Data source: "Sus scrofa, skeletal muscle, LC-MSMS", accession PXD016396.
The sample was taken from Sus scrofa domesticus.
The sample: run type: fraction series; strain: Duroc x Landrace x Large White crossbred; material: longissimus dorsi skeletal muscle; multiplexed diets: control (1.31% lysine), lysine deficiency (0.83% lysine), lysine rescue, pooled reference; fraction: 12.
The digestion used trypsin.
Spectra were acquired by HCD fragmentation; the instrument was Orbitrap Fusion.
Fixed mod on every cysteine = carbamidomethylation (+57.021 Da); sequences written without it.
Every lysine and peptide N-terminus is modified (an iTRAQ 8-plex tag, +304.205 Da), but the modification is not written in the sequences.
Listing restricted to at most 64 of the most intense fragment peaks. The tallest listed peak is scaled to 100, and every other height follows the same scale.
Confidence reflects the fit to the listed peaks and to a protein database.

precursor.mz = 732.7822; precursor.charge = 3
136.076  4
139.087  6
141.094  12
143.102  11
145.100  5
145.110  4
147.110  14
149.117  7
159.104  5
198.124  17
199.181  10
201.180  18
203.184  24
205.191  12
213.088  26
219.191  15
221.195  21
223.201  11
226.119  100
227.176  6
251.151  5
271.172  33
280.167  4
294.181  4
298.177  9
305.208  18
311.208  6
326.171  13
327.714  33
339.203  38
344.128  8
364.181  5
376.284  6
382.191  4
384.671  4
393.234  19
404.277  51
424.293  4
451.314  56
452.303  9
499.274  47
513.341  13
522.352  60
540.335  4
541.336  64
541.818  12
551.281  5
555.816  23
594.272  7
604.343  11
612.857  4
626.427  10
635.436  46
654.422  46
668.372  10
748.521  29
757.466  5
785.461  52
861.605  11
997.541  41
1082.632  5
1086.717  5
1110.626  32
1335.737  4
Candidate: VHIMPDIPQIILAK
Assignment confidence: 99%
Modified residues: only the fixed ones
Calculated monoisotopic mass: 2195.3325 Da
Share of listed intensity explained: 79%
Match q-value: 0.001
Measured neutral mass: 2195.325 Da
Residues the ladder does not order: P5-D6
Identified fragments: {"198.12": "internal-PQ-CO", "199.18": "internal-II-CO", "213.09": "internal-PD", "226.12": "internal-PQ", "227.18": "internal-II", "251.15": "internal-HI", "271.17": "b2++", "326.17": "internal-PDI", "327.71": "b3++", "339.20": "internal-IPQ", "344.13": "internal-MPD", "376.28": "a1", "382.19": "internal-HIM", "393.23": "b4++", "404.28": "b1", "451.31": "y1", "499.27": "b6++", "513.34": "a2", "522.35": "y2", "541.34": "b2", "551.28": "internal-PDIPQ", "555.82": "b7++", "604.34": "b8++", "626.43": "a3", "635.44": "y3", "654.42": "b3", "668.37": "b9++", "748.52": "y4", "757.47": "a4", "785.46": "b4", "861.61": "y5", "997.54": "b6", "1082.63": "a7", "1086.72": "y7", "1110.63": "b7", "1335.74": "b9"}